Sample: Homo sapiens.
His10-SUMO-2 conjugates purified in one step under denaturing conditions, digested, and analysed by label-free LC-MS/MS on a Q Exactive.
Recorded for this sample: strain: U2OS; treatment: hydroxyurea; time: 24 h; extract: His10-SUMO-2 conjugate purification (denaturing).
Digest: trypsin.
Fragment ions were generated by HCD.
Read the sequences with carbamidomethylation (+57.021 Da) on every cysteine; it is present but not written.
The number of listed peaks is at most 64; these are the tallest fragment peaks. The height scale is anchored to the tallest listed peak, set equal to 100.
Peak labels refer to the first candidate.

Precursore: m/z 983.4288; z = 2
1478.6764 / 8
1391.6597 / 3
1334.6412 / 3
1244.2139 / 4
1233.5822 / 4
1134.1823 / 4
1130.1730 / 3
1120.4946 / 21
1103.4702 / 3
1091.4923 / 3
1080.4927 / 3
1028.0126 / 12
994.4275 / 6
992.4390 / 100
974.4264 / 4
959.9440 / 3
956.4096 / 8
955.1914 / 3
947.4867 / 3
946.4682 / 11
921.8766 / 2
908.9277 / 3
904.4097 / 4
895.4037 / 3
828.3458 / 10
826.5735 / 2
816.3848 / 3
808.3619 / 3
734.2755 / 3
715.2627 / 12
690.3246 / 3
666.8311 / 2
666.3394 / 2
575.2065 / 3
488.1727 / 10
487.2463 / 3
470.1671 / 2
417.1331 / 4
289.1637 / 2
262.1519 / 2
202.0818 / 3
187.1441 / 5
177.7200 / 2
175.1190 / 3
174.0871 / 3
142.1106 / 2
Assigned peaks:
ion	m/z
y1	175.12
y2	262.15
y9	808.36
y10	895.40
y11	992.44
y12	1120.49
y13	1233.58
y14	1334.64
y15	1391.66
y16	1478.68
y21^2	904.41
b5	417.13
b6	488.17
b7	575.21
b11	974.43
y12-17	1103.47
b6-18	470.17
b9-18	715.26
b10-18	828.35
b11-18	956.41
SN-28 internal	174.09
SN internal	202.08
Top hit: [Carbamyl]-DGSGGASGTLQPSSGGGSSNSR [99%]
Modified residues: carbamylation on the N-terminus
Formula: C73H120N28O36
Calculated monoisotopic mass: 1964.8420 Da
Error: +0.5 ppm
Bonds covered: 12 of 21
Protein: Cyclin-dependent kinase 12 (CDK12, Q9NYV4)
Location: 12-33
Organism: Homo sapiens
Measured neutral mass: 1964.843 Da
Stretches of unproven order: G2-G5, S14-N20